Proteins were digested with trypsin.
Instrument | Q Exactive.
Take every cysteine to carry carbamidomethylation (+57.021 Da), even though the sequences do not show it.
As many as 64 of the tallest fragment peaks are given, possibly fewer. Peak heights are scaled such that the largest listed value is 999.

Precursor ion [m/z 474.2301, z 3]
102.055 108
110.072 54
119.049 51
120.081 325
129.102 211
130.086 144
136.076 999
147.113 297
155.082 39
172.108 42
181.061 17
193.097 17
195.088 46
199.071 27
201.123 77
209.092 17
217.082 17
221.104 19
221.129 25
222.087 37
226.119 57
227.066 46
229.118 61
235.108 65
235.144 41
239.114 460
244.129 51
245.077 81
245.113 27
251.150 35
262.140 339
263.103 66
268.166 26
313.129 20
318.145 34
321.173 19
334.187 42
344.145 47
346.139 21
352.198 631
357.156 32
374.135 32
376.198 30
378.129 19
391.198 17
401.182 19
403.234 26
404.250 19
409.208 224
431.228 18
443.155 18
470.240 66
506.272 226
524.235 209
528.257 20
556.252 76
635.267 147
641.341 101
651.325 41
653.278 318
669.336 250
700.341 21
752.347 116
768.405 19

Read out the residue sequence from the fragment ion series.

Precursor record: m/z 474.2301 | charge 3+ | neutral mass 1419.668 Da.

y ladder, read from the C-terminal end, beginning with water plus a proton (19.018):
y1 147.113: +128.095 = K
y2 262.140: +115.027 = D
y3 409.208: +147.068 = F
y4 524.235: +115.027 = D
y5 653.278: +129.043 = E
y6 752.347: +99.069 = V
Last y ion to whole peptide (MH+): 668.33 = a gap that this step does not resolve

From a start of one proton (1.007), the b ions read from the N-terminal end:
b2 239.114: +238.107 = a gap (could be H + T, in either order)
b3 352.198: +113.084 = L/I
b5 506.272: +154.074 = a gap (could be G + P, in either order)
b6 669.336: +163.064 = Y
b7 768.405: +99.069 = V

Partial sequence: [238.107]L[154.074]YVEDFDK. L is written for L/I.

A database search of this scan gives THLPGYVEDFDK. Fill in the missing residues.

- TH: calculated 238.107, observed 238.107
- PG: calculated 154.074, observed 154.074
Its calculated mass is 1419.667 Da, and the precursor gives 1419.668.

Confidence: 0.99
Peak annotations: {"102.055": "Imm-E", "110.072": "Imm-H", "120.081": "Imm-F", "129.102": "y1-H2O", "130.086": "y1-NH3", "136.076": "Imm-Y", "147.113": "y1", "155.082": "int(PG)", "201.123": "int(VE-CO)", "217.082": "int(ED-CO)", "221.104": "b2-H2O", "227.066": "int(ED-H2O)", "229.118": "int(VE)", "235.108": "int(DF-CO)", "239.114": "b2", "244.129": "y2-H2O", "245.077": "int(ED)", "245.113": "y2-NH3", "251.150": "int(HL)", "262.140": "y2", "263.103": "int(DF)", "268.166": "int(LPG)", "318.145": "int(PGY)", "334.187": "b3-H2O", "344.145": "int(VED)", "352.198": "b3", "378.129": "int(DFD)", "391.198": "y3-H2O", "409.208": "y3", "431.228": "int(LPGY)", "506.272": "b5", "524.235": "y4", "635.267": "y5-H2O", "641.341": "a6", "651.325": "b6-H2O", "653.278": "y5", "669.336": "b6", "752.347": "y6", "768.405": "b7"}